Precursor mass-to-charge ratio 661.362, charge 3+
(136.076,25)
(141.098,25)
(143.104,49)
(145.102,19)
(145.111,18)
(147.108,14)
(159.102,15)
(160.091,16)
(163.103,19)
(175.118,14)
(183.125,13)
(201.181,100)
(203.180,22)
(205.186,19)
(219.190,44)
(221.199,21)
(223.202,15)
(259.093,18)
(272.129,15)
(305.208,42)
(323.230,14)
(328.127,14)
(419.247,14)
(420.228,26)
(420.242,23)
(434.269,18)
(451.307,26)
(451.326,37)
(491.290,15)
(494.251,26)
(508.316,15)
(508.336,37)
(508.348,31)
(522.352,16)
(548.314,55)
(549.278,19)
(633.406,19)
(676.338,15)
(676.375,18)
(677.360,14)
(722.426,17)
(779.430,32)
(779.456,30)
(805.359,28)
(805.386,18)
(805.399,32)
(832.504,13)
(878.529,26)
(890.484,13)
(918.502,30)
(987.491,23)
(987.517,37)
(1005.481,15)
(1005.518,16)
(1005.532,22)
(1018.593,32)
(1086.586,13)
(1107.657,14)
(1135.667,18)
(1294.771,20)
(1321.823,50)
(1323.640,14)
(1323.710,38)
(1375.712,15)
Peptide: (+304.21)-NEQEISVVGDVGK(+304.21), probability 99%
Modified residues: an iTRAQ 8-plex tag on the N-terminus and an iTRAQ 8-plex tag on K13 | Formula: C71[13C]14H144N22[15N]2O29 | Calculated monoisotopic mass: 1981.0941 Da | Share of listed intensity explained: 18% | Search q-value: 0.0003 | Neutral mass: 1981.064 Da | Residues the ladder does not order: E2-E4, I5-S6
Peak annotations: b1 419.247, y1 451.326, y2 508.336, y4 722.426, y5 779.456, b4 805.399, y6 878.529, b6-H2O 987.517, b6 1005.518, b7-H2O 1086.586, b10 1375.712

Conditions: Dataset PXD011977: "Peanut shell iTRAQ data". Sampled organism(s): Arachis hypogaea. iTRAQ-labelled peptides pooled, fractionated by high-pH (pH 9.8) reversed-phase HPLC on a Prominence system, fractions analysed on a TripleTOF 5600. Experimental condition: run type: fraction series; material: shell; extract: high-pH reversed-phase peptide fraction; itraq channels: mixed treatment conditions. The protein sample was treated with trypsin for digestion. The spectra were recorded on TripleTOF 5600.